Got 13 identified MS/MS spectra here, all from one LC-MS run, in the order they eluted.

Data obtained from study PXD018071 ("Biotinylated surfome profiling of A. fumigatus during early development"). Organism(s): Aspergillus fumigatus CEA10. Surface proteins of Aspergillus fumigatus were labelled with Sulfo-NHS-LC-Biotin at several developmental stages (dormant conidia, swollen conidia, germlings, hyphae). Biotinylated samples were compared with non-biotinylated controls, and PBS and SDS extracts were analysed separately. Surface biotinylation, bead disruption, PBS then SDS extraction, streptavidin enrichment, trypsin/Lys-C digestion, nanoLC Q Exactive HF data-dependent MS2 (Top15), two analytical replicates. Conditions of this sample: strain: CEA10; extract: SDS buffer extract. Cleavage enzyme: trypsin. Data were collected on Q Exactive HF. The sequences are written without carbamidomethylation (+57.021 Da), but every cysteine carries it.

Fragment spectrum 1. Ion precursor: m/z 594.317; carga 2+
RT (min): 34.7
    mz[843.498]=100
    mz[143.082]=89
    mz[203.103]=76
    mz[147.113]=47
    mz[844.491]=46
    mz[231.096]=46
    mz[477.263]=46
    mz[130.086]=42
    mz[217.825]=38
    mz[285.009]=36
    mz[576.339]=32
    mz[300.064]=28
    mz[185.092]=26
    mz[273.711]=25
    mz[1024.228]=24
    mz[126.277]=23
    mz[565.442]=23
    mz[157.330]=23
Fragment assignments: 130.086 [y1-NH3], 143.082 [b2], 147.113 [y1], 477.263 [y5], 576.339 [y6], 843.498 [y9]
Putative IDs:
1) AASDPGIVGSSVK, probability 0.90
PTMs: none | Share of listed intensity explained: 46% | Cleavages seen: 5 of 12 | Species: Aspergillus fumigatus | Stretches of unproven order: S3-D4, P5-I7, G9-V12

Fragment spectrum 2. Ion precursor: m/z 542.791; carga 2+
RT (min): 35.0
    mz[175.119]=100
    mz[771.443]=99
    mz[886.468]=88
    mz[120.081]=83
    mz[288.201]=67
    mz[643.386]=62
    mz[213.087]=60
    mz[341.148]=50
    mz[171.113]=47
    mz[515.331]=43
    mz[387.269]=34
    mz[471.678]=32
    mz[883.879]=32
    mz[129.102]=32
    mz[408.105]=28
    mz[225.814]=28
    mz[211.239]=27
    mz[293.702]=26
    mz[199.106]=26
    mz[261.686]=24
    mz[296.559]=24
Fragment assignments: 171.113 [a2], 175.119 [y1], 199.106 [b2], 213.087 [int PD], 288.201 [y2], 387.269 [y3], 515.331 [y4], 643.386 [y5], 771.443 [y6], 886.468 [y7]
Putative IDs:
1) TPDQQQVLR, probability 0.99
PTMs: none | Share of listed intensity explained: 62% | Cleavages seen: 7 of 8 | Species: Aspergillus fumigatus | Stretches of unproven order: T1-P2

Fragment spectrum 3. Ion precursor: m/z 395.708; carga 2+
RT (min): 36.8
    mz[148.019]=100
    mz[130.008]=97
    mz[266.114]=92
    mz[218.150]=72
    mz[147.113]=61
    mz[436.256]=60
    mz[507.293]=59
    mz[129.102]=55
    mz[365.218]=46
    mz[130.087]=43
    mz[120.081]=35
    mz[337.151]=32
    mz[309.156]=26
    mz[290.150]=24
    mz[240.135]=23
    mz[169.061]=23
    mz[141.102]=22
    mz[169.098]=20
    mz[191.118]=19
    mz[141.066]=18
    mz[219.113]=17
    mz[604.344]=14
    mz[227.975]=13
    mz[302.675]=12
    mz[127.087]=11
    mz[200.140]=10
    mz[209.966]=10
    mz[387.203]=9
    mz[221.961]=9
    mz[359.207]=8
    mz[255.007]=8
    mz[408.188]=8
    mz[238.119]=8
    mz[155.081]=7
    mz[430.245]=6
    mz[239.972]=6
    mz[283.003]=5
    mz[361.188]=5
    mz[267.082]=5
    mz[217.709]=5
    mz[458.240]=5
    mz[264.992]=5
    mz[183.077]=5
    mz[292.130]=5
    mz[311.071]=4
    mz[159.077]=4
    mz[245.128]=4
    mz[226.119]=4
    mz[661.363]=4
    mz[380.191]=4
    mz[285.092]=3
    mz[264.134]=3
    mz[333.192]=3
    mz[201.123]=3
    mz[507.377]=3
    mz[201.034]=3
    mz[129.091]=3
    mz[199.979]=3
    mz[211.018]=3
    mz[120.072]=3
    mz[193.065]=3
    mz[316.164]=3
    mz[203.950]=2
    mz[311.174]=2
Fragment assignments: 120.081 [immonium F], 127.087 [int GP-CO], 129.102 [y1-H2O], 130.087 [y1-NH3], 141.102 [int PA-CO], 147.113 [y1], 155.081 [int GP], 159.077 [a2], 169.061 [b2-H2O], 169.098 [int PA], 191.118 [int AF-CO], 200.140 [y2-H2O], 201.123 [y2-NH3], 218.150 [y2], 219.113 [int AF], 226.119 [int GPA], 240.135 [int PAA], 266.114 [b3-H2O], 290.150 [int AAF], 302.675 [y6^2+], 337.151 [b4-H2O], 361.188 [int AAFA], 365.218 [y3], 387.203 [int PAAF], 408.188 [b5-H2O], 436.256 [y4], 458.240 [int PAAFA], 507.293 [y5], 604.344 [y6], 661.363 [y7]
Putative IDs:
1) EGPAAFAK, probability 0.99
PTMs: none | Share of listed intensity explained: 67% | Cleavages seen: 7 of 7 | Species: Aspergillus fumigatus | Stretches of unproven order: none

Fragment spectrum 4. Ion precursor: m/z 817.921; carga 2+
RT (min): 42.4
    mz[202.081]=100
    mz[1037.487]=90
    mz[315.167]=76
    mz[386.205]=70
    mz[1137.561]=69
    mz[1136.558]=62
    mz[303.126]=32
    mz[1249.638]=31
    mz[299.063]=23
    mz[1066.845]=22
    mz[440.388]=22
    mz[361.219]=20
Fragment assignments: 202.081 [b2], 315.167 [b3], 361.219 [y3], 386.205 [b4], 1037.487 [y11], 1136.558 [y12], 1137.561 [y12 iso1], 1249.638 [y13]
Putative IDs:
1) SNIAIVGSGSSTAEVSR, probability 0.90
PTMs: none | Share of listed intensity explained: 84% | Cleavages seen: 6 of 16 | Species: Aspergillus fumigatus | Stretches of unproven order: S1-N2, G7-E14, V15-R17

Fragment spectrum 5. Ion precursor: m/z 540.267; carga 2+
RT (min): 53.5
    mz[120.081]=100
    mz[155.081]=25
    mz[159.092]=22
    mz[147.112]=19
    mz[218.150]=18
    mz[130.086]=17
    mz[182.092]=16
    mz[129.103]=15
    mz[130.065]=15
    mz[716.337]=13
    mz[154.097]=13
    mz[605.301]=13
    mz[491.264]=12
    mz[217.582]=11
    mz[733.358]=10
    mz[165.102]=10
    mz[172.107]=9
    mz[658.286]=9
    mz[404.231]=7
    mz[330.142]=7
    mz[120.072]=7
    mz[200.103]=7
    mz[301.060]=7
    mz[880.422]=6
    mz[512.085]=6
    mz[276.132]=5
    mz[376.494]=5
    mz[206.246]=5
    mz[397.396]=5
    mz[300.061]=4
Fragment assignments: 120.081 [immonium F], 129.103 [y1-H2O], 130.086 [y1-NH3], 147.112 [y1], 159.092 [immonium W], 172.107 [a2], 182.092 [b2-H2O], 200.103 [b2], 218.150 [y2], 276.132 [int FQ], 330.142 [b3-NH3], 404.231 [y3], 491.264 [y4], 605.301 [y5], 658.286 [b6-H2O], 716.337 [y6-NH3], 733.358 [y6], 880.422 [y7]
Putative IDs:
1) QAFQNSWAK, probability 0.99
PTMs: none | Share of listed intensity explained: 73% | Cleavages seen: 7 of 8 | Species: Aspergillus fumigatus | Stretches of unproven order: Q1-A2

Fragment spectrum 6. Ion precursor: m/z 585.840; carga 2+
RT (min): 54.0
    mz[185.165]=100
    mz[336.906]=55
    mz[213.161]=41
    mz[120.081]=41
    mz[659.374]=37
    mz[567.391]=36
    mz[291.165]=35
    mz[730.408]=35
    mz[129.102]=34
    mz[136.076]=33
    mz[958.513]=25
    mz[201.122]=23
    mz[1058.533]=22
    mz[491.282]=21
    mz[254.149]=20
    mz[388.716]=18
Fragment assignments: 129.102 [y1-H2O], 185.165 [a2], 201.122 [int SL], 213.161 [b2], 291.165 [y3], 491.282 [y5], 659.374 [y7], 730.408 [y8], 958.513 [y10]
Putative IDs:
1) LVLDAPASLSGK, probability 0.90
PTMs: none | Share of listed intensity explained: 61% | Cleavages seen: 5 of 11 | Species: Aspergillus fumigatus | Stretches of unproven order: L1-V2, L3-D4, P6-A7, S8-L9, S10-K12

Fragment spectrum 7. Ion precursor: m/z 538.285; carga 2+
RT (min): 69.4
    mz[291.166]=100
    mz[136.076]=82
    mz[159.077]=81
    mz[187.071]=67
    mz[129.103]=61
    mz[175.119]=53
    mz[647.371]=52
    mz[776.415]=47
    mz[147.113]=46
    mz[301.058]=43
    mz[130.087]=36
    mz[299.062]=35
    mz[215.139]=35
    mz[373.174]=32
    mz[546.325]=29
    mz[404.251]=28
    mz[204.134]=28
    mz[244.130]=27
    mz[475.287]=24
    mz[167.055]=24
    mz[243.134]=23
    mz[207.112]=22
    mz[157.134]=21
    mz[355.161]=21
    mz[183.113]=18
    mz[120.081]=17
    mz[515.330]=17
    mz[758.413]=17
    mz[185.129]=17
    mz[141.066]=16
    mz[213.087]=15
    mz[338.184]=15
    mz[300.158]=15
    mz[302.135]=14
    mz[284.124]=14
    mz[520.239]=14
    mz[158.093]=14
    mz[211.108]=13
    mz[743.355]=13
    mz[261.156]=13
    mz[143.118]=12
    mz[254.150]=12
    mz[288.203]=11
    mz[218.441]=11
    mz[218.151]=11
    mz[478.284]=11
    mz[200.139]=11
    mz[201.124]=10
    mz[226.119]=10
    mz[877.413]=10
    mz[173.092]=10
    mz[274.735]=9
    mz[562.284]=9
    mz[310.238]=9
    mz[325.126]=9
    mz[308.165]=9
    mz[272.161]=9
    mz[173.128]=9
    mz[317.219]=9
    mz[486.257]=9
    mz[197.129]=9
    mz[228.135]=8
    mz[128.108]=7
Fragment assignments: 129.103 [y1-H2O], 130.087 [y1-NH3], 147.113 [y1], 159.077 [a2], 187.071 [b2], 204.134 [y2], 226.119 [int TAA-H2O], 244.130 [int TAA], 272.161 [a3], 284.124 [int ETA-H2O], 291.166 [y3], 300.158 [b3], 302.135 [int ETA], 373.174 [int ETAA], 404.251 [y4], 475.287 [y5], 546.325 [y6], 647.371 [y7], 776.415 [y8]
Putative IDs:
1) DAIETAAISGK, probability 0.99
PTMs: none | Share of listed intensity explained: 49% | Cleavages seen: 9 of 10 | Species: Aspergillus fumigatus | Stretches of unproven order: D1-A2

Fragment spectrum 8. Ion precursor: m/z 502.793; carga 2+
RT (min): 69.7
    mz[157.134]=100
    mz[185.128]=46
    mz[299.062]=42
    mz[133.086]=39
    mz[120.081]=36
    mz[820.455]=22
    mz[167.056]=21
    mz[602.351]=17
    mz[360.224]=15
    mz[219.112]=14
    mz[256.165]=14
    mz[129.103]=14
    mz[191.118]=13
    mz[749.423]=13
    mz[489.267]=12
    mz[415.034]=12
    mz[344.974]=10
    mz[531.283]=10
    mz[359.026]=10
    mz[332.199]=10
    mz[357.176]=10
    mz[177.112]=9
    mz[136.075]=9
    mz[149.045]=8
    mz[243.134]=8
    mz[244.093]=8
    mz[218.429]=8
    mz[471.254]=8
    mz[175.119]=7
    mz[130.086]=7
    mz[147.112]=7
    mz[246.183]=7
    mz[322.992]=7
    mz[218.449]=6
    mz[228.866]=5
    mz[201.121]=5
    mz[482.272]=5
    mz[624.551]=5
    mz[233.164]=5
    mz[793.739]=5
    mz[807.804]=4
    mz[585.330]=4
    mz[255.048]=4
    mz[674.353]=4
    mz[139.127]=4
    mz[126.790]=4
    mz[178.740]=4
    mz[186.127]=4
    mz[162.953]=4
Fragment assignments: 120.081 [immonium F], 129.103 [y1-H2O], 130.086 [y1-NH3], 147.112 [y1], 157.134 [a2], 185.128 [b2], 191.118 [int AF-CO], 219.112 [int AF], 243.134 [int LE], 244.093 [int EN], 246.183 [y2], 256.165 [b3], 332.199 [int LAF], 357.176 [int LEN], 360.224 [y3], 471.254 [y4-H2O], 489.267 [y4], 585.330 [y5-NH3], 602.351 [y5], 749.423 [y6], 820.455 [y7]
Putative IDs:
1) ALAFLENVK, probability 0.99
PTMs: none | Share of listed intensity explained: 60% | Cleavages seen: 7 of 8 | Species: Aspergillus fumigatus | Stretches of unproven order: A1-L2

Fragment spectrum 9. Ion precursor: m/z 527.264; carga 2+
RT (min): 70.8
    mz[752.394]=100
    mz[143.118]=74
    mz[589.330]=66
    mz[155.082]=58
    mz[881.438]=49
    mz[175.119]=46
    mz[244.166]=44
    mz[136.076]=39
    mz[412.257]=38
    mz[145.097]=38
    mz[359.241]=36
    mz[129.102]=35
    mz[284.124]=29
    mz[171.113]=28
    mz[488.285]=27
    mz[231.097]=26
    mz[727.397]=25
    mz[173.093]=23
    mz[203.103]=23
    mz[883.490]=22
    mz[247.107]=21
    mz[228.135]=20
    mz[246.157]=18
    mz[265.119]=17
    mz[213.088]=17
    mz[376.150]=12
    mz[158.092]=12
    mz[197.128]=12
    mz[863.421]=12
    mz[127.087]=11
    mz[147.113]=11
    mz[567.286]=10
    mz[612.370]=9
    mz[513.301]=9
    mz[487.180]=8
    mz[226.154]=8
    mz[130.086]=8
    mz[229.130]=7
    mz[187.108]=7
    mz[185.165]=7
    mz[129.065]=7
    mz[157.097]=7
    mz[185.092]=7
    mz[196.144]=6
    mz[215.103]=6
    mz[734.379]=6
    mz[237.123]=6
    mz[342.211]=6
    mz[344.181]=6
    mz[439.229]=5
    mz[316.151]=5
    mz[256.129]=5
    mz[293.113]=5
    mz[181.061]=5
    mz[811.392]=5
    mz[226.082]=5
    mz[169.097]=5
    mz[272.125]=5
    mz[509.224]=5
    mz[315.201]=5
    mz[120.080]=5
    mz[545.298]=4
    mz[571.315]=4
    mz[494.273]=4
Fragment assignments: 136.076 [immonium Y], 145.097 [a2], 155.082 [b2-H2O], 158.092 [y1-NH3], 173.093 [b2], 175.119 [y1], 203.103 [int TE-CO], 213.088 [int TE-H2O], 229.130 [y2-NH3], 231.097 [int TE], 237.123 [int YT-CO], 246.157 [y2], 247.107 [int YT-H2O], 265.119 [int YT], 284.124 [b3-H2O], 293.113 [int EY], 342.211 [y3-NH3], 344.181 [int TEL], 359.241 [y3], 488.285 [y4], 571.315 [y5-H2O], 589.330 [y5], 734.379 [y6-H2O], 752.394 [y6], 863.421 [y7-H2O], 881.438 [y7]
Putative IDs:
1) ATEYTELAR, probability 0.99
PTMs: none | Share of listed intensity explained: 59% | Cleavages seen: 7 of 8 | Species: Aspergillus fumigatus | Stretches of unproven order: A1-T2

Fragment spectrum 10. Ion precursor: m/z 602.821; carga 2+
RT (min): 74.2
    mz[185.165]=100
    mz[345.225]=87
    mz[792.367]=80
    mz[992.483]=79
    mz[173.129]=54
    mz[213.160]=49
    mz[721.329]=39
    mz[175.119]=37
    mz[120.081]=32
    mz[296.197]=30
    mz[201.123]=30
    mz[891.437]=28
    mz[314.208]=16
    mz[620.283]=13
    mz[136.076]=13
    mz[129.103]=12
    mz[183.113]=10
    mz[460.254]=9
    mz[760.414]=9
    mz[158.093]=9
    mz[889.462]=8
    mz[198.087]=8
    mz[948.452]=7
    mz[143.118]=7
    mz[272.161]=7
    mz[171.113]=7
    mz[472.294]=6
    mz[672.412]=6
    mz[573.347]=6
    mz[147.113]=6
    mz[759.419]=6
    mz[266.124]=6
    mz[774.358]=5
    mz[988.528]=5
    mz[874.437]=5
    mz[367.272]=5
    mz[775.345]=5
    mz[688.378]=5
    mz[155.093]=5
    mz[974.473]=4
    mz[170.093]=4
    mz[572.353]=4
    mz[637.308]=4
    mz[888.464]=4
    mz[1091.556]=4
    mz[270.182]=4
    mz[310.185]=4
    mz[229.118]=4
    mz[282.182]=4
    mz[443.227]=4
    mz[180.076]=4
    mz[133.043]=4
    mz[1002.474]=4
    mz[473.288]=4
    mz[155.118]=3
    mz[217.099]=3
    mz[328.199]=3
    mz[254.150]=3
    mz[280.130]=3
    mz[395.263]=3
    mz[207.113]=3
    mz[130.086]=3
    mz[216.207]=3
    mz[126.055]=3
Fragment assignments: 133.043 [immonium C(cam)], 143.118 [int VA-CO], 158.093 [y1-NH3], 171.113 [int VA], 173.129 [int VT-CO], 175.119 [y1], 183.113 [int VT-H2O], 185.165 [a2], 201.123 [int VT], 213.160 [b2], 254.150 [int TVA-H2O], 272.161 [int TVA], 296.197 [b3-H2O], 314.208 [b3], 328.199 [y3-NH3], 345.225 [y3], 395.263 [b4-H2O], 443.227 [y4-NH3], 460.254 [y4], 620.283 [y5], 721.329 [y6], 774.358 [y7-H2O], 775.345 [y7-NH3], 792.367 [y7], 891.437 [y8], 974.473 [y9-H2O], 992.483 [y9], 1091.556 [y10]
Putative IDs:
1) IVTVATCDGIR, probability 0.99
PTMs: only the fixed ones | Share of listed intensity explained: 77% | Cleavages seen: 9 of 10 | Species: Aspergillus fumigatus | Stretches of unproven order: G9-I10

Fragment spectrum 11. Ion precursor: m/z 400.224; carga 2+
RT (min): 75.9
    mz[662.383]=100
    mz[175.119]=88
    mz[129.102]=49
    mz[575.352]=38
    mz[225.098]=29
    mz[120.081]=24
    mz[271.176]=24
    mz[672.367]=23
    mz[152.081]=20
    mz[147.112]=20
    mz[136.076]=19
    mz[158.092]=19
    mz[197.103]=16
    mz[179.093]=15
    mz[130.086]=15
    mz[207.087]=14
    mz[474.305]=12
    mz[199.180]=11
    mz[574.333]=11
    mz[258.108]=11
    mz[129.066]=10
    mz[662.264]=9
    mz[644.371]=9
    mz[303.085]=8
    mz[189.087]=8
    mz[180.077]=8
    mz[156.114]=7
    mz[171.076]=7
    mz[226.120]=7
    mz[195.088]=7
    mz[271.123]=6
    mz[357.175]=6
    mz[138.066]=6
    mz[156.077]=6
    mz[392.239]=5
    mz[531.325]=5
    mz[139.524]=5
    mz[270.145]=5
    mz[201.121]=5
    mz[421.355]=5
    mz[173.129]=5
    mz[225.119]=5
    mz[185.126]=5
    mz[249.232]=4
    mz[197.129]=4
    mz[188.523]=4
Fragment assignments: 158.092 [y1-NH3], 171.076 [int ST-H2O], 175.119 [y1], 189.087 [int ST], 197.103 [a2], 207.087 [b2-H2O], 225.098 [b2], 271.176 [y2-NH3], 474.305 [y4], 575.352 [y5], 644.371 [y6-H2O], 662.383 [y6]
Putative IDs:
1) HSTSVLR, probability 0.95
PTMs: none | Share of listed intensity explained: 51% | Cleavages seen: 4 of 6 | Species: Aspergillus fumigatus | Stretches of unproven order: S4-L6

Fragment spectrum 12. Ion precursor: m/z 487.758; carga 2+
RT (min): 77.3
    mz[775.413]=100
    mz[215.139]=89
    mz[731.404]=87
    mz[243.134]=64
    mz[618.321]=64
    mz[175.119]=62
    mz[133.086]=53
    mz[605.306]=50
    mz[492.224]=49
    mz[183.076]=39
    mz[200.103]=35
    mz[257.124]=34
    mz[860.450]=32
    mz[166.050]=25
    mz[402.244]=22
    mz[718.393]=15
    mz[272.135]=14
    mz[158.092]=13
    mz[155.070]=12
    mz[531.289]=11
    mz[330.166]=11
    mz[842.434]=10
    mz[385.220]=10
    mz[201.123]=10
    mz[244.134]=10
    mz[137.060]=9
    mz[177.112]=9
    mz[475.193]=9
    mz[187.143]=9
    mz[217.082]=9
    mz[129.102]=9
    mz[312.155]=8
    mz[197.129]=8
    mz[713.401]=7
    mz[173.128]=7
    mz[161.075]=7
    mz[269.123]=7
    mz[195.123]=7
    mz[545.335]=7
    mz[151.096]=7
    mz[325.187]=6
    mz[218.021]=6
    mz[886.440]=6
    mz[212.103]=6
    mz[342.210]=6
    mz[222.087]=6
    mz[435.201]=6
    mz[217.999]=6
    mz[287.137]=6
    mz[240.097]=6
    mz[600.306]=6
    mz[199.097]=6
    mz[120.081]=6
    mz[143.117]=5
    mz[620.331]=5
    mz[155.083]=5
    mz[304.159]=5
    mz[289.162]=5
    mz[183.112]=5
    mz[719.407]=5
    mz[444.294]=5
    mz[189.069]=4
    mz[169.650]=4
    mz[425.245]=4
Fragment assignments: 158.092 [y1-NH3], 175.119 [y1], 183.076 [b2-NH3], 200.103 [b2], 240.097 [b3-NH3], 257.124 [b3], 287.137 [y2-NH3], 304.159 [y2], 435.201 [y3], 475.193 [y4-NH3], 492.224 [y4], 605.306 [y5], 718.393 [y6], 775.413 [y7], 886.440 [y8-NH3]
Putative IDs:
1) AQGLIGMER, probability 0.99
PTMs: none | Share of listed intensity explained: 37% | Cleavages seen: 7 of 8 | Species: Aspergillus fumigatus | Stretches of unproven order: A1-Q2
Looks chimeric with: IEISELNR (2+, m/z 487.27): 243.134 [b2], 289.162 [y2], 402.244 [y3], 531.289 [y4], 618.321 [y5], 731.404 [y6], 860.450 [y7]

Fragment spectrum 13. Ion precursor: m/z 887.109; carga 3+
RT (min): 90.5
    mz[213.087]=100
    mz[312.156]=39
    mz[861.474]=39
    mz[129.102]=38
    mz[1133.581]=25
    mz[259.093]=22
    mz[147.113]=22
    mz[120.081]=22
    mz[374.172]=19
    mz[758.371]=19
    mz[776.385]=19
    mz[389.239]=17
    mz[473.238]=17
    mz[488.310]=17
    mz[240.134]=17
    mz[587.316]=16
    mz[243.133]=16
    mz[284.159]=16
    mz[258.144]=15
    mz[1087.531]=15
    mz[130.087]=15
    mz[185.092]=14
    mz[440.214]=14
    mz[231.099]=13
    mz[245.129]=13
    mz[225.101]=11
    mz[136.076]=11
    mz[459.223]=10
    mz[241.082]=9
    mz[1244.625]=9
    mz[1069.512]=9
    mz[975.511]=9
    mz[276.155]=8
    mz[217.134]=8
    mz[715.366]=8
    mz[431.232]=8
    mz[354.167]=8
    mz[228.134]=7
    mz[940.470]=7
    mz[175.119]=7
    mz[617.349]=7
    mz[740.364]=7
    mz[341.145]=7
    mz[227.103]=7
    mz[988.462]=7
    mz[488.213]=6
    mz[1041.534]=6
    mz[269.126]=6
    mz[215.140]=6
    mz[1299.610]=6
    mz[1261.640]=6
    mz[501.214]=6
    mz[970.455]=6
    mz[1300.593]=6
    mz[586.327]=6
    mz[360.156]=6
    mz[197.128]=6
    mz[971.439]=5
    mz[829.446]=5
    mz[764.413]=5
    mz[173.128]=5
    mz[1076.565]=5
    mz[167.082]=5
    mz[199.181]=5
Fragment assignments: 120.081 [immonium F], 129.102 [y1-H2O], 130.087 [y1-NH3], 147.113 [y1], 185.092 [int PD-CO], 197.128 [int VP], 213.087 [int PD], 215.140 [int EL-CO], 217.134 [int FP-CO], 228.134 [int VQ], 231.099 [a2], 241.082 [b2-H2O], 243.133 [int EL], 245.129 [int FP], 258.144 [y2-H2O], 259.093 [b2], 276.155 [y2], 312.156 [int PDV], 354.167 [b3-H2O], 360.156 [int FPD], 374.172 [int PFE], 389.239 [y3], 440.214 [int PDVQ], 459.223 [int FPDV], 473.238 [int PFEV], 488.213 [int NPFE], 488.310 [y4], 501.214 [b4], 586.327 [int PFEVL], 617.349 [y5], 715.366 [int PFEVLE], 758.371 [b6-H2O], 764.413 [y6], 776.385 [b6], 861.474 [y7], 970.455 [b8-H2O], 971.439 [b8-NH3], 975.511 [y8], 988.462 [b8], 1069.512 [b9-H2O], 1076.565 [y9], 1087.531 [b9], 1133.581 [y10], 1244.625 [y11-NH3], 1261.640 [y11], 1299.610 [b11]
Putative IDs:
1) EELEKFPDVPDVQGTNPFEVLEK, probability 0.99
PTMs: none | Share of listed intensity explained: 82% | Cleavages seen: 17 of 22 | Species: Aspergillus fumigatus | Stretches of unproven order: L3-E4, K5-F6, P7-D8, P10-D11